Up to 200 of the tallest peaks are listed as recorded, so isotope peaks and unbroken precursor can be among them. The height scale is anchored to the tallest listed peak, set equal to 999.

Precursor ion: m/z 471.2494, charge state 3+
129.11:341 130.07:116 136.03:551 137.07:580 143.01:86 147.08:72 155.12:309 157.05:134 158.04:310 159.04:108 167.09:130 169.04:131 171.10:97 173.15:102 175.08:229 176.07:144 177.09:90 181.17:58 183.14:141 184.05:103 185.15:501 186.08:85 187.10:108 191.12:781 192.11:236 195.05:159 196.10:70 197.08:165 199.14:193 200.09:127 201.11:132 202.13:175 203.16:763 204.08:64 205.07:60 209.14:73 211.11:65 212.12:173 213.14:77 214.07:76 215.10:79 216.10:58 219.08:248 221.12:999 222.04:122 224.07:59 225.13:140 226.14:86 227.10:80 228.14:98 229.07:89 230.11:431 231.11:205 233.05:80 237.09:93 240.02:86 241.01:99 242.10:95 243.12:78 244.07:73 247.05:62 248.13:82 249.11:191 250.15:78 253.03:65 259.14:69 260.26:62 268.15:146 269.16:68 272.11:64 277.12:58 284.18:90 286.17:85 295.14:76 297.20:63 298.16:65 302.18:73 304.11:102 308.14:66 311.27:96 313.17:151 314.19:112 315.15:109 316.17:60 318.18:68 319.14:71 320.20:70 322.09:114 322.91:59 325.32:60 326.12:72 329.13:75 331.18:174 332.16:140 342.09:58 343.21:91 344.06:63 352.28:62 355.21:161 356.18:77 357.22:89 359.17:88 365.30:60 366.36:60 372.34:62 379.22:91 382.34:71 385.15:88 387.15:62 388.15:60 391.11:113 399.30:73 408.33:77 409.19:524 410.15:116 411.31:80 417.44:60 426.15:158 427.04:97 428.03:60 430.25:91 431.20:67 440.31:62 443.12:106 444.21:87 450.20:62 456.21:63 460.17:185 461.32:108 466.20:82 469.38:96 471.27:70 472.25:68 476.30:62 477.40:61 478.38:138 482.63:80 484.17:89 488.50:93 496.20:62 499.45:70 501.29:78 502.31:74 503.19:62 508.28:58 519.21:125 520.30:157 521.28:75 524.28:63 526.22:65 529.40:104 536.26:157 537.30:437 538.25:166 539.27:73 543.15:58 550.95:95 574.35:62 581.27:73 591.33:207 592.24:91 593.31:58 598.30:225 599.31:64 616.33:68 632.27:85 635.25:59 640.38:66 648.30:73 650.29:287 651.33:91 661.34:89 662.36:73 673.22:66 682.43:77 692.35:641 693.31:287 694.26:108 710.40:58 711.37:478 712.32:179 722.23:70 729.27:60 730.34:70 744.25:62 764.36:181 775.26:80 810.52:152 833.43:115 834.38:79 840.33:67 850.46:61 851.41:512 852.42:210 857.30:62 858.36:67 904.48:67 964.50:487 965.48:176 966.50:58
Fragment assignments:
* 185.15 = y1
* 322.09 = y2
* 409.19 = y3
* 537.30 = y4
* 650.29 = y5
* 764.36 = y6
* 851.41 = y7
* 964.50 = y8
* 219.08 = b2
* 648.30 = b6
* 167.09 = y1-H2O
* 304.11 = y2-H2O
* 519.21 = y4-H2O
* 201.11 = b2-H2O
* 191.12 = a2
* 410.15 = y3 13C
* 538.25 = y4 13C
* 651.33 = y5 13C
* 852.42 = y7 13C
* 965.48 = y8 13C
Leading candidate: AFTQLSNLQSHR(+10)
Probability: 0.99
Runners-up: -
Calculated mass: 1410.7243 Da; Error: +1.4 ppm; Matched intensity: 20%; Cleavages seen: 9 of 11; Species: Homo sapiens; Measured neutral mass: 1410.726 Da; Order not fixed by the main ion series: A1-F2, T3-Q4

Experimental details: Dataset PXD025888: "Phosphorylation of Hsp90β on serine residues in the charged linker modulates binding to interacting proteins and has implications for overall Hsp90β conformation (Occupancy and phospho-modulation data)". The analysed material came from Homo sapiens. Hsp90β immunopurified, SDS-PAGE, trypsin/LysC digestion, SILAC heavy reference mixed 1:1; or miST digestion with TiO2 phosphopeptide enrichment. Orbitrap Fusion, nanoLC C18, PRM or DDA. MS instrument: Orbitrap Fusion. MS2 resolution: low (0.5 m/z tolerance).